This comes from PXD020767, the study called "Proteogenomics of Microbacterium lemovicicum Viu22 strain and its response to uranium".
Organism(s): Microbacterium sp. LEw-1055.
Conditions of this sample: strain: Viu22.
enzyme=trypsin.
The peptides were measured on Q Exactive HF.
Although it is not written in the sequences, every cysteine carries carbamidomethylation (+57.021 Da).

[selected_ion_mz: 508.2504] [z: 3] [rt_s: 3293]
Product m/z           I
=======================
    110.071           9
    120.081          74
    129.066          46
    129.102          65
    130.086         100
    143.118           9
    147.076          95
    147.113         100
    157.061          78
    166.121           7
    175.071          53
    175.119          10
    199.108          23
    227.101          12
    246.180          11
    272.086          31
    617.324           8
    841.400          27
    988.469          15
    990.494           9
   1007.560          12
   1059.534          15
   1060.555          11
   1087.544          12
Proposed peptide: SSDPETLRDEFVK
How sure: 90%
Other possibilities: -
Mods: none; Formula: C65H103N17O25; Calculated monoisotopic mass: 1521.7311 Da; Share of listed intensity explained: 80%; Order not fixed by the main ion series: P4-E5, T6-F11
Matched peaks:
147.113 → y1
130.086 → y1-17
147.076 → a2
157.061 → b2-18
120.081 → Imm-F
129.102 → y1-18
175.071 → b2
272.086 → b3-18
199.108 → internal-PE-28
227.101 → internal-PE
1007.560 → y8
246.180 → y2
617.324 → y10^2